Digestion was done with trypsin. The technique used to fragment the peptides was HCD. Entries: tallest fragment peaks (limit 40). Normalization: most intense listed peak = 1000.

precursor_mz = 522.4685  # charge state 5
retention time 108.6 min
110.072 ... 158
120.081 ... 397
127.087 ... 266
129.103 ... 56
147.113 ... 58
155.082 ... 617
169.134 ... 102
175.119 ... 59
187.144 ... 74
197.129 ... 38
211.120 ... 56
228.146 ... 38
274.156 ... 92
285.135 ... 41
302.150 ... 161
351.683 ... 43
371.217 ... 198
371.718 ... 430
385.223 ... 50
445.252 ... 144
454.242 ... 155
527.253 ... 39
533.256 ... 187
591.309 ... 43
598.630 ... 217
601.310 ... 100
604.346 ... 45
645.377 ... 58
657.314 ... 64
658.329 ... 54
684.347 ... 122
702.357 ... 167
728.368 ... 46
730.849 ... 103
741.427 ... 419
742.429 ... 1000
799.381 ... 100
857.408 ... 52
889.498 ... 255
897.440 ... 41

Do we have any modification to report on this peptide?
Modifications to report: none.

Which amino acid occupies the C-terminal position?
It is lysine (K).

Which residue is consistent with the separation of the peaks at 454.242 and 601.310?
Gap 147.068: phenylalanine (F), residue mass 147.068.

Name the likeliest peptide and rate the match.
ARPEFTLPVHFYGHVEHTSQGAK
Reliability: 99%

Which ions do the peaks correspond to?
110.072 -> imm. H, 120.081 -> imm. F, 129.103 -> y1-H2O, 147.113 -> y1, 211.120 -> b2-NH3, 228.146 -> b2, 351.683 -> b6^2+, 385.223 -> y4-H2O, 454.242 -> b4, 533.256 -> y14^3+, 591.309 -> y6, 598.630 -> y16^3+, 601.310 -> b5, 657.314 -> y12^2+, 684.347 -> b6-H2O, 702.357 -> b6, 728.368 -> y7, 730.849 -> y13^2+, 799.381 -> y14^2+, 857.408 -> y8, 897.440 -> y16^2+

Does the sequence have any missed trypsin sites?
Count: 0.